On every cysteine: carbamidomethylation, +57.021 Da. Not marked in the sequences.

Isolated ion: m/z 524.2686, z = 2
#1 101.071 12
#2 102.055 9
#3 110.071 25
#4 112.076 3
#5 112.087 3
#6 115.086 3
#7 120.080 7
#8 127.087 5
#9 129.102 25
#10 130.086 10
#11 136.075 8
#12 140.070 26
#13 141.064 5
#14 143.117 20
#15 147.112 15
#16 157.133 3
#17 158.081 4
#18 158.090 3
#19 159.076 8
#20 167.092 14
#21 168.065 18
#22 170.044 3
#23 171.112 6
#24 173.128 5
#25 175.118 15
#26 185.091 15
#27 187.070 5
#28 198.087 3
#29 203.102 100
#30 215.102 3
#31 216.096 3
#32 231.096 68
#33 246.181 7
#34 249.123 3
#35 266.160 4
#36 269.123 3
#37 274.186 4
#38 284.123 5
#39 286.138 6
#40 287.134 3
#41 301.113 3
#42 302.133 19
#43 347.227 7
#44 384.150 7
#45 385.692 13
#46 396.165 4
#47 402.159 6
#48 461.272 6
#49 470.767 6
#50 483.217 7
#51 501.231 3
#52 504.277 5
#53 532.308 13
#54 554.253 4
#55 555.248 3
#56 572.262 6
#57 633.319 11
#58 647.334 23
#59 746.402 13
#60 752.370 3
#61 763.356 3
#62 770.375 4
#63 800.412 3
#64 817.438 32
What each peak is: 147.11 (y1), 246.18 (y2), 347.23 (y3), 461.27 (y4), 532.31 (y5), 647.33 (y6), 746.40 (y7), 817.44 (y8), 231.10 (b2), 302.13 (b3), 129.10 (y1-H2O), 130.09 (y1-NH3), 800.41 (y8-NH3), 284.12 (b3-H2O), 203.10 (a2), 143.12 (int. AV-CO), 159.08 (int. DA-CO), 171.11 (int. AV), 187.07 (int. DA), 198.09 (int. NT-H2O), 215.10 (int. VD), 216.10 (int. NT), 269.12 (int. ANT-H2O), 286.14 (int. AVD), 287.13 (int. ANT), 301.11 (int. DAN), 402.16 (int. DANT), 102.06 (immonium E)
Proposed peptide: TEAVDANTVK - secure
Calculated mass: 1046.5244 Da; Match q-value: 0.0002; Precursor neutral mass: 1046.523 Da

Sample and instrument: Digestion was done with trypsin. MS2 spectra: HCD, acquired on Q Exactive HF.